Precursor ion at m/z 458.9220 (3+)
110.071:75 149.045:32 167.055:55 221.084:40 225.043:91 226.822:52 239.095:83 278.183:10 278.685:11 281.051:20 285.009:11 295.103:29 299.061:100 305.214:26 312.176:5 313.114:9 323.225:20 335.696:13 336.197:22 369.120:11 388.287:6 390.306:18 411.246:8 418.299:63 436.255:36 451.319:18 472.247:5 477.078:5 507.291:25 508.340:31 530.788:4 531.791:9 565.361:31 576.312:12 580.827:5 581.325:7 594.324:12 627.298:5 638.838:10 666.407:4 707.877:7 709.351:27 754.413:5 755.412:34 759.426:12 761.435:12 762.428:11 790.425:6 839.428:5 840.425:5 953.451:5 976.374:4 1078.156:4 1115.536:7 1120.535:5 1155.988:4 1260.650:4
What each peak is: 451.319 [y1], 508.340 [y2], 565.361 [y3], 666.407 [y4], 436.255 [b1], 507.291 [b2], 594.324 [b3], 709.351 [b4], 576.312 [b3-H2O], 305.214 [intact tag]
Ranked matches:
1. [+304.2071]-MASDTGGK[+304.2071] (confidence 99%)
Mods: a TMTpro tag on the N-terminus and a TMTpro tag on K8
Calculated mass: 1373.7470 Da
Precursor error: -2.1 ppm
Backbone bonds with an ion: 7 of 7
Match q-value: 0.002
Taxon: Bdellovibrio bacteriovorus
Neutral mass: 1373.744 Da
Residues whose order the peaks leave open: none

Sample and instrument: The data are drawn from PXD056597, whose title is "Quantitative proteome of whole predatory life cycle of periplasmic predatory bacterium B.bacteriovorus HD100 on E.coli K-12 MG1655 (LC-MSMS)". This sample is of Bdellovibrio bacteriovorus HD100 origin. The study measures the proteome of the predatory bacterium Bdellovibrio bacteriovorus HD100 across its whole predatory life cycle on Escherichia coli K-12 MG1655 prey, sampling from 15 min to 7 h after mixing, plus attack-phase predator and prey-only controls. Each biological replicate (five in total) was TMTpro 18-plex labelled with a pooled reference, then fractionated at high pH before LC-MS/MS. Recorded for this sample: strain: HD100 and K-12 MG1655; material: cell pellet; genotype: wild type; medium: Ca/HEPES buffer. Enzymatic digestion was performed using trypsin. The peptides were measured on Orbitrap Fusion Lumos.